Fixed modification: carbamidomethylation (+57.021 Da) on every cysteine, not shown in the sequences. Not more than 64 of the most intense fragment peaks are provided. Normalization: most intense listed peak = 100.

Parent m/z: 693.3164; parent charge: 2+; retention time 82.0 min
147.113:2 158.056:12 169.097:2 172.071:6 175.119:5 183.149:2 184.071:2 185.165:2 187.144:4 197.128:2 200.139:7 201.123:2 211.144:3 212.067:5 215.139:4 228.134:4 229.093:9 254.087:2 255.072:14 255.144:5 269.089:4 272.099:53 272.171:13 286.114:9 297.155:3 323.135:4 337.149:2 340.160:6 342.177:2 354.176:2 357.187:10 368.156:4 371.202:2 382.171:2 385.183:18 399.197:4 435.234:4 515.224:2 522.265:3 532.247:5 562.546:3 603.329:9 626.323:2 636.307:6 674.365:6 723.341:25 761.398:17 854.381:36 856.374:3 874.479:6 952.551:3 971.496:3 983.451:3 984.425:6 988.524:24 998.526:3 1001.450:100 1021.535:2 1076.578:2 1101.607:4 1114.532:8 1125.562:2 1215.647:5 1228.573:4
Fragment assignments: 158.056: b1 | 175.119: y1 | 200.139: NI-CO internal | 228.134: NI internal | 254.087: b2-H2O | 255.072: b2-NH3 | 255.144: y2-NH3 | 272.099: b2 | 272.171: y2 | 357.187: a3 | 368.156: b3-NH3 | 385.183: b3 | 435.234: y3 | 515.224: b4-NH3 | 522.265: y4 | 532.247: b4 | 636.307: y5 | 723.341: y6 | 854.381: y7 | 984.425: y8-NH3 | 1001.450: y8 | 1114.532: y9 | 1228.573: y10
Match: [Carbamyl]-NNIFMSNSYPR
Match probability: 99%
Competing matches: none in contention
PTMs: carbamylation on the N-terminus; Elemental formula: C59H88N18O19S; Calculated monoisotopic mass: 1384.6194 Da; Intensity explained: 66%; Bond coverage: 10 of 10; Protein match: Myeloperoxidase (MPO, P05164); Residues: 715-725; Observed mass: 1384.618 Da

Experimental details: Sample organism: Homo sapiens. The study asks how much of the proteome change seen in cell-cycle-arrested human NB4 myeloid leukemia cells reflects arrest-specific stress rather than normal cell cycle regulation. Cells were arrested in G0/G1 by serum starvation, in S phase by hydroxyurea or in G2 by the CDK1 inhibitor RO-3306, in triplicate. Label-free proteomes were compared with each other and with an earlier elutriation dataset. The sample: strain: NB4; material: cells; medium: RPMI-1640; method: label-free nanoLC-MS/MS, Q Exactive, Top10 HCD. Protease: trypsin. Fragmentation was done with HCD.